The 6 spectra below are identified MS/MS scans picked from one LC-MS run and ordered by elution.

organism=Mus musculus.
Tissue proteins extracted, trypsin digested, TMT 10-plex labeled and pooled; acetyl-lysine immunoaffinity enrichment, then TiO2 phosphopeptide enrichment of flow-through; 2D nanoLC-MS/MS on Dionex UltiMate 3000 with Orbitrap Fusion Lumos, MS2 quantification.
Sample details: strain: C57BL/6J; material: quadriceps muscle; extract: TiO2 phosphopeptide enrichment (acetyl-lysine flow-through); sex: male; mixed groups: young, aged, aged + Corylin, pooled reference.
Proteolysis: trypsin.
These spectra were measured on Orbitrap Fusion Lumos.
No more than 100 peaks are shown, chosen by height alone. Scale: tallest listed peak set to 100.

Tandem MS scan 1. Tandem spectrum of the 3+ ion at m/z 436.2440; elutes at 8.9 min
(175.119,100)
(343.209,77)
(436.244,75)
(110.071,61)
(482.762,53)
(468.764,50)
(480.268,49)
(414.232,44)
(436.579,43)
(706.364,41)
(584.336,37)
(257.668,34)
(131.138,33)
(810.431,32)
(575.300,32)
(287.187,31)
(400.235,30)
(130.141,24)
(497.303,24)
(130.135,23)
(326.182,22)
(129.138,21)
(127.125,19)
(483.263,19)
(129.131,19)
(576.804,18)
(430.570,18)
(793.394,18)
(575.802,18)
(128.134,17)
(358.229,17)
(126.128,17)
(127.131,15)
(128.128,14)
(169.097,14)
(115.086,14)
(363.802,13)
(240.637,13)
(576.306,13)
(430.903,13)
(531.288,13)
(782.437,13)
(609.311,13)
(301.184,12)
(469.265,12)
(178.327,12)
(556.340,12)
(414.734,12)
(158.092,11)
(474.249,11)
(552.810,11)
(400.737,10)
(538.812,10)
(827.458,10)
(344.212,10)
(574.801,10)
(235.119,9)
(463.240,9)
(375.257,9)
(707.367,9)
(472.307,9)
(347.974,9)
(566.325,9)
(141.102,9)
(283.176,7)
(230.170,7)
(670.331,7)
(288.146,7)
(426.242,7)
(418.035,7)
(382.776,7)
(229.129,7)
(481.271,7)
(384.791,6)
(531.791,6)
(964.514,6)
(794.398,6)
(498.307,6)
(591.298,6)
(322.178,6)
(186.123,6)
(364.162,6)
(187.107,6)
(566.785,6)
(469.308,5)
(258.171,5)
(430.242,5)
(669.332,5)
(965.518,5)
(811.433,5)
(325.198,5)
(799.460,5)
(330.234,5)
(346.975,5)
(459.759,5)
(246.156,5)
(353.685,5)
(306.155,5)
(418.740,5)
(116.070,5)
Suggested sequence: [+229.1629]-GARSPEHPAR - confident
Chemical formula: C52[13C]4H92N19[15N]O16
Explained intensity: 74%
Protein's organism: Mus musculus
Order taken from the database: G1-A2
Fragment assignments:
175.119 y1
246.156 y2
343.209 y3
480.268 y4
240.637 y4^2+
609.311 y5
706.364 y6
353.685 y6^2+
793.394 y7
358.229 b2
257.668 b3^2+
301.184 b4^2+
827.458 b6
414.232 b6^2+
964.514 b7
482.762 b7^2+
531.288 b8^2+
158.092 y1-NH3
229.129 y2-NH3
325.198 y3-H2O
326.182 y3-NH3
463.240 y4-NH3
591.298 y5-H2O
497.303 b3-NH3
584.336 b4-NH3
810.431 b6-NH3
474.249 b7-NH3^2+
330.234 a2
799.460 a6
430.242 precursor-H2O^3+
430.570 precursor-NH3^3+
436.244 precursor^3+
141.102 int PA-CO
169.097 int PA
235.119 int HP
306.155 int HPA
364.162 int PEH
110.071 H immonium
230.170 tag ion
126.128 reporter
127.125 reporter
127.131 reporter
128.128 reporter
128.134 reporter
129.131 reporter
129.138 reporter
130.135 reporter
130.141 reporter
131.138 reporter
258.171 b3^2+ 13C
344.212 y3 13C
414.734 b6^2+ 13C
430.903 precursor-NH3^3+ 13C
436.579 precursor^3+ 13C
481.271 y4 13C
483.263 b7^2+ 13C
498.307 b3-NH3 13C
531.791 b8^2+ 13C
707.367 y6 13C
794.398 y7 13C
811.433 b6-NH3 13C
965.518 b7 13C

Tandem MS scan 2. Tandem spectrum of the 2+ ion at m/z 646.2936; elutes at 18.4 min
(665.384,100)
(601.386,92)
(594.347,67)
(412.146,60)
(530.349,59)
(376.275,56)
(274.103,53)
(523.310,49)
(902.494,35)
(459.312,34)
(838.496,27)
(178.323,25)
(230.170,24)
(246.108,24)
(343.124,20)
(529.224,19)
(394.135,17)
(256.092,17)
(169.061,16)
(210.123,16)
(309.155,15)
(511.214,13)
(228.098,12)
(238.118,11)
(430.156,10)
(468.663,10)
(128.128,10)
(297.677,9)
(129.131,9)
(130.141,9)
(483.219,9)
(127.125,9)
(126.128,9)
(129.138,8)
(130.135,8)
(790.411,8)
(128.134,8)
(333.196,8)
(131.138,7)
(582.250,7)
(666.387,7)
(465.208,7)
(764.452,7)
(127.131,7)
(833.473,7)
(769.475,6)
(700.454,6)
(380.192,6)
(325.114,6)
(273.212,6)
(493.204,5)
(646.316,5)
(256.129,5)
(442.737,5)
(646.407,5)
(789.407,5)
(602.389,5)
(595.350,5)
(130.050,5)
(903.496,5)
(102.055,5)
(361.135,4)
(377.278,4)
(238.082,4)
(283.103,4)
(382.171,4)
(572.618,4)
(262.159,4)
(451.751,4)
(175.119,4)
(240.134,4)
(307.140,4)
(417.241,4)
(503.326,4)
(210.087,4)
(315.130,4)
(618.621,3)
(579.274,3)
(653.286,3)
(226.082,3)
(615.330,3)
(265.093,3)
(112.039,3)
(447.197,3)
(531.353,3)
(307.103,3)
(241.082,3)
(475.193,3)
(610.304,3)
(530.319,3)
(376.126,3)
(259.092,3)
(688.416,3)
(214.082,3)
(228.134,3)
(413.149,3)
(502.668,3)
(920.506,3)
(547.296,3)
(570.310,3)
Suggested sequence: [+42.0106]-SGSSS[+79.9663]VAAM[+15.9949]K[+229.1629] - confident
Chemical formula: C46[13C]4H88N12[15N]O22PS
Explained intensity: 63%
Protein's organism: Mus musculus
Order taken from the database: S1-S3
Fragment assignments:
376.275 y1
523.310 y2
594.347 y3
665.384 y4
764.452 y5
274.103 b3
361.135 b4
459.312 y2-CH4SO
530.349 y3-CH4SO
601.386 y4-CH4SO
700.454 y5-CH4SO
833.473 y6-H3PO4
417.241 y6-H3PO4^2+
920.506 y7-H3PO4
169.061 b2-H2O
256.092 b3-H2O
343.124 b4-H2O
430.156 b5-H3PO4
529.224 b6-H3PO4
102.055 a1
246.108 a3
230.170 tag ion
126.128 reporter
127.125 reporter
127.131 reporter
128.128 reporter
128.134 reporter
129.131 reporter
129.138 reporter
130.135 reporter
130.141 reporter
131.138 reporter
377.278 y1 13C
531.353 y3-CH4SO 13C
595.350 y3 13C
602.389 y4-CH4SO 13C
666.387 y4 13C

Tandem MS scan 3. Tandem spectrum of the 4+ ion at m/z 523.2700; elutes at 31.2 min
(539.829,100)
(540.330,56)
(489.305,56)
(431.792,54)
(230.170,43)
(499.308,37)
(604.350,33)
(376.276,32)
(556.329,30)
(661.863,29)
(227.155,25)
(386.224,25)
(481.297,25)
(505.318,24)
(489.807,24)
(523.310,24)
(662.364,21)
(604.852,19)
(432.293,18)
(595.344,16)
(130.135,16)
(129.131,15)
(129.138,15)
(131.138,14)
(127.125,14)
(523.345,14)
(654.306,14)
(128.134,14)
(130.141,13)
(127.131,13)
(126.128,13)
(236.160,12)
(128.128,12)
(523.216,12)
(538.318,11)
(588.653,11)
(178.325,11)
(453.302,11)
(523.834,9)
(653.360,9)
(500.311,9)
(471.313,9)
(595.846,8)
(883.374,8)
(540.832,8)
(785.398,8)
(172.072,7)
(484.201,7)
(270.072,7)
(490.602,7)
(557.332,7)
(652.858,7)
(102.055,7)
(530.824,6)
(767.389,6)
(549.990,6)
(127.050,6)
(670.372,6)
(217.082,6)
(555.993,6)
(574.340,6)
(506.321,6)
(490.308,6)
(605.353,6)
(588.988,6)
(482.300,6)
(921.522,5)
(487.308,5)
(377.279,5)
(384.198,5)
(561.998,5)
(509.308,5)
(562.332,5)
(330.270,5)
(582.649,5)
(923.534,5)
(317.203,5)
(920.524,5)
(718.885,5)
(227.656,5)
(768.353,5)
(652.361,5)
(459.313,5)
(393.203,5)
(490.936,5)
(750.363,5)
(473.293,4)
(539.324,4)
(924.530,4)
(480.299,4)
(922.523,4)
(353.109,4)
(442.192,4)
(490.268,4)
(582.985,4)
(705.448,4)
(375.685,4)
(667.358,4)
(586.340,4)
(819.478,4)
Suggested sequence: [+229.1629]-SS[+79.9663]LGNDETDK[+229.1629]EK[+229.1629] - probable; or [+229.1629]-S[+79.9663]SLGNDETDK[+229.1629]EK[+229.1629] - unlikely
The peaks do not settle the modification site.
Chemical formula: C76[13C]12H148N18[15N]3O34P
Explained intensity: 73%
Protein's organism: Mus musculus
Order taken from the database: L3-G4
Fragment assignments, assuming the first:
376.276 y1
505.318 y2
431.792 y3^2+
489.305 y4^2+
539.829 y5^2+
604.350 y6^2+
661.863 y7^2+
718.885 y8^2+
317.203 b1
484.201 b2
654.306 b4
768.353 b5
883.374 b6
487.308 y2-H2O
480.299 y4-H2O^2+
530.824 y5-H2O^2+
595.344 y6-H2O^2+
652.858 y7-H2O^2+
386.224 b2-H3PO4
499.308 b3-H3PO4
556.329 b4-H3PO4
670.372 b5-H3PO4
785.398 b6-H3PO4
172.072 int GN
217.082 int TD
473.293 int DK[+229.1629]
574.340 int TDK[+229.1629]
102.055 E immonium
230.170 tag ion
126.128 reporter
127.125 reporter
127.131 reporter
128.128 reporter
128.134 reporter
129.131 reporter
129.138 reporter
130.135 reporter
130.141 reporter
131.138 reporter
377.279 y1 13C
432.293 y3^2+ 13C
489.807 y4^2+ 13C
490.308 y4^2+ 13C2
500.311 b3-H3PO4 13C
506.321 y2 13C
540.330 y5^2+ 13C
540.832 y5^2+ 13C2
557.332 b4-H3PO4 13C
595.846 y6-H2O^2+ 13C
604.852 y6^2+ 13C
605.353 y6^2+ 13C2
653.360 y7-H2O^2+ 13C
662.364 y7^2+ 13C

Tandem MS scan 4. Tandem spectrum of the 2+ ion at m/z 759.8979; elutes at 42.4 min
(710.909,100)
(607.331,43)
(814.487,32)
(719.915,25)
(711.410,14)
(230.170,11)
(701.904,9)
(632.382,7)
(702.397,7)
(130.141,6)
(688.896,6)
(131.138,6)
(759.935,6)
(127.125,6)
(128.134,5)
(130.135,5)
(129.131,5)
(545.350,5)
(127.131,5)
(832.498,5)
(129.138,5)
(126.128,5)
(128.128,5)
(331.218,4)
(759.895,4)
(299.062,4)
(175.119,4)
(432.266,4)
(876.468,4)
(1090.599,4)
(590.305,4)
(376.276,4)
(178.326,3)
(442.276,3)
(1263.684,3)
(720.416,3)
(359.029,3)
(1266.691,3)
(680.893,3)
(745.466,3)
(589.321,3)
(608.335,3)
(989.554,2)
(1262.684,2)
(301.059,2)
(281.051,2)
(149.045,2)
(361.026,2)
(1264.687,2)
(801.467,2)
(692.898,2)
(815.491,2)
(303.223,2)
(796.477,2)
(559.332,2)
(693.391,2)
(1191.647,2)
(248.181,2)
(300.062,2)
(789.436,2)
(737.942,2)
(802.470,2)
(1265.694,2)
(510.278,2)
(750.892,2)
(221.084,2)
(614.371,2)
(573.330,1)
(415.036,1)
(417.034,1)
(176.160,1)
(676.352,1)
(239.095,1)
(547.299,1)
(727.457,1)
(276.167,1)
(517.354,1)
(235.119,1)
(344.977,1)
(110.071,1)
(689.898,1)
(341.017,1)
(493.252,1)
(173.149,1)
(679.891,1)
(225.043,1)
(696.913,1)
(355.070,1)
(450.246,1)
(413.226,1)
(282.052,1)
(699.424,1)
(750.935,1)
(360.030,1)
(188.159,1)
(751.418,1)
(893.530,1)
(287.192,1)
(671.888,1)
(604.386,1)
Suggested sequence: [+229.1629]-TTLSLS[+79.9663]PPHTR - confident
Chemical formula: C60[13C]4H109N17[15N]O22P
Explained intensity: 69%
Protein's organism: Mus musculus
Order taken from the database: none
Fragment assignments:
175.119 y1
276.167 y2
413.226 y3
510.278 y4
607.331 y5
331.218 b1
432.266 b2
545.350 b3
632.382 b4
745.466 b5
493.252 y4-NH3
589.321 y5-H2O
590.305 y5-NH3
676.352 y6-H3PO4
789.436 y7-H3PO4
876.468 y8-H3PO4
989.554 y9-H3PO4
1090.599 y10-H3PO4
614.371 b4-H2O
727.457 b5-H2O
814.487 b6-H3PO4
573.330 b9-H3PO4^2+
303.223 a1
517.354 a3
604.386 a4
710.909 precursor-H3PO4^2+
750.892 precursor-H2O^2+
759.895 precursor^2+
235.119 int PH
110.071 H immonium
230.170 tag ion
126.128 reporter
127.125 reporter
127.131 reporter
128.128 reporter
128.134 reporter
129.131 reporter
129.138 reporter
130.135 reporter
130.141 reporter
131.138 reporter
608.335 y5 13C
711.410 precursor-H3PO4^2+ 13C
815.491 b6-H3PO4 13C

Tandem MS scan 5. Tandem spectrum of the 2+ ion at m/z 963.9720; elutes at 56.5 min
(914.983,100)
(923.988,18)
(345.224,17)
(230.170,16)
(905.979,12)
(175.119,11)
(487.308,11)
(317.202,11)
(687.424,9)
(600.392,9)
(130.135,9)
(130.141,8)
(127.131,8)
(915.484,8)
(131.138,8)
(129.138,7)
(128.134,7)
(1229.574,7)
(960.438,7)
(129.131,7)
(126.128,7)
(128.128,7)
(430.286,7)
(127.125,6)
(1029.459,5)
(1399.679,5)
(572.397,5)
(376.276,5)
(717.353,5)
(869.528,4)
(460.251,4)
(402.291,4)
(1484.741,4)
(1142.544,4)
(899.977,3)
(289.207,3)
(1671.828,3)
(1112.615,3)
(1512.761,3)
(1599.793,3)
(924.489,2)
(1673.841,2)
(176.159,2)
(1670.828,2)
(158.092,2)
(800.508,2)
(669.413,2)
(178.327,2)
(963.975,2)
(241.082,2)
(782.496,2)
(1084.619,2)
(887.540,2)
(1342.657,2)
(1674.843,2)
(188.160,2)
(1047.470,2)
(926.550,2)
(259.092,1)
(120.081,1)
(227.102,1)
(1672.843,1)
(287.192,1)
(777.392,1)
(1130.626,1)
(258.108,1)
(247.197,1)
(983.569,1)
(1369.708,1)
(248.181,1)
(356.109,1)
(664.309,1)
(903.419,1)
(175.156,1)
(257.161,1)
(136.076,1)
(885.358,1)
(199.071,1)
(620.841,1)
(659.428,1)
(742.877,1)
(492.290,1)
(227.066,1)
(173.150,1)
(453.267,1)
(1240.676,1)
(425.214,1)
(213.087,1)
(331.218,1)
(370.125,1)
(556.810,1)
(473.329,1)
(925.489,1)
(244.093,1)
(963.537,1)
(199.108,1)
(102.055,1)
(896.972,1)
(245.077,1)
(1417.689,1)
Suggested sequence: [+229.1629]-SLGLSLS[+79.9663]GGEQEDAVR - confident
Chemical formula: C74[13C]4H133N21[15N]O32P
Explained intensity: 78%
Protein's organism: Mus musculus
Order taken from the database: G9-E10, Q11-E12, A14-V15
Fragment assignments:
175.119 y1
345.224 y3
460.251 y4
717.353 y6
903.419 y8
960.438 y9
317.202 b1
430.286 b2
487.308 b3
600.392 b4
687.424 b5
800.508 b6
158.092 y1-NH3
257.161 y2-NH3
1029.459 y10-H3PO4
1142.544 y11-H3PO4
1229.574 y12-H3PO4
1342.657 y13-H3PO4
1399.679 y14-H3PO4
1512.761 y15-H3PO4
669.413 b5-H2O
782.496 b6-H2O
869.528 b7-H3PO4
926.550 b8-H3PO4
983.569 b9-H3PO4
1112.615 b10-H3PO4
1240.676 b11-H3PO4
1369.708 b12-H3PO4
1484.741 b13-H3PO4
289.207 a1
402.291 a2
572.397 a4
659.428 a5
914.983 precursor-H3PO4^2+
963.975 precursor^2+
227.066 int ED-H2O
244.093 int GGE
245.077 int ED
258.108 int EQ
102.055 E immonium
230.170 tag ion
126.128 reporter
127.125 reporter
127.131 reporter
128.128 reporter
128.134 reporter
129.131 reporter
129.138 reporter
130.135 reporter
130.141 reporter
131.138 reporter
915.484 precursor-H3PO4^2+ 13C

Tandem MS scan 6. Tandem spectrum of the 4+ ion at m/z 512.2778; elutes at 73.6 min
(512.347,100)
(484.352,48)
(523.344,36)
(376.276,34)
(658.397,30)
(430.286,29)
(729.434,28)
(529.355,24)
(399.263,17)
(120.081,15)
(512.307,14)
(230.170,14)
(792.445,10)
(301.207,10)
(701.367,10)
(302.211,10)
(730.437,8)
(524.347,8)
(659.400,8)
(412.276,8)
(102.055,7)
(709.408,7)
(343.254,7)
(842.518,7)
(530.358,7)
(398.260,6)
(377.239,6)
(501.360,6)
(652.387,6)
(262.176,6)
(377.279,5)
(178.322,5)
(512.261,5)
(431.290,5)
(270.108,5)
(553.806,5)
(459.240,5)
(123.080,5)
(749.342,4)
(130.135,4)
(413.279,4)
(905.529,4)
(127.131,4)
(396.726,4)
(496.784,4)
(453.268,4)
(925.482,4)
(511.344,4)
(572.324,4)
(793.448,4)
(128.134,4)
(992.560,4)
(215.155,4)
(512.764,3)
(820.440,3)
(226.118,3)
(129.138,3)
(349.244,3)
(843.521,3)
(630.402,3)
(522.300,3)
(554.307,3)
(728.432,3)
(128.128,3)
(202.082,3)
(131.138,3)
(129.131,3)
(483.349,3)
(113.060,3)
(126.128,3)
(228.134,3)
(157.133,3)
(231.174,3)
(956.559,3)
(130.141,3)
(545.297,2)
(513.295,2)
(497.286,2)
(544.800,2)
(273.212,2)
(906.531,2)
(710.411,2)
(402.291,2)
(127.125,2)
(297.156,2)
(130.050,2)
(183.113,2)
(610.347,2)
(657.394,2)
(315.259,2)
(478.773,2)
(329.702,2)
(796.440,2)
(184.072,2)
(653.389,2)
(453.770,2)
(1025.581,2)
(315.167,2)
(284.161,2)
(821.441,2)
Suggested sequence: [+229.1629]-LSVEALNSLT[+79.9663]GEFK[+229.1629] - confident
Chemical formula: C83[13C]8H151N18[15N]2O30P
Explained intensity: 57%
Protein's organism: Mus musculus
Order taken from the database: S8-T10
Fragment assignments:
376.276 y1
523.344 y2
262.176 y2^2+
652.387 y3
709.408 y4
343.254 b1
430.286 b2
529.355 b3
658.397 b4
729.434 b5
842.518 b6
956.559 b7
792.445 y5-H3PO4
396.726 y5-H3PO4^2+
905.529 y6-H3PO4
453.268 y6-H3PO4^2+
992.560 y7-H3PO4
496.784 y7-H3PO4^2+
553.806 y8-H3PO4^2+
610.347 y9-H3PO4^2+
412.276 b2-H2O
1025.581 b8-H2O
315.259 a1
402.291 a2
501.360 a3
630.402 a4
184.072 int NS-H2O
202.082 int NS
228.134 int LN
297.156 int LNS-H2O
315.167 int LNS
102.055 E immonium
120.081 F immonium
230.170 tag ion
126.128 reporter
127.125 reporter
127.131 reporter
128.128 reporter
128.134 reporter
129.131 reporter
129.138 reporter
130.135 reporter
130.141 reporter
131.138 reporter
231.174 tag ion 13C
377.279 y1 13C
413.279 b2-H2O 13C
431.290 b2 13C
453.770 y6-H3PO4^2+ 13C
497.286 y7-H3PO4^2+ 13C
524.347 y2 13C
530.358 b3 13C
554.307 y8-H3PO4^2+ 13C
653.389 y3 13C
659.400 b4 13C
710.411 y4 13C
730.437 b5 13C
793.448 y5-H3PO4 13C
843.521 b6 13C
906.531 y6-H3PO4 13C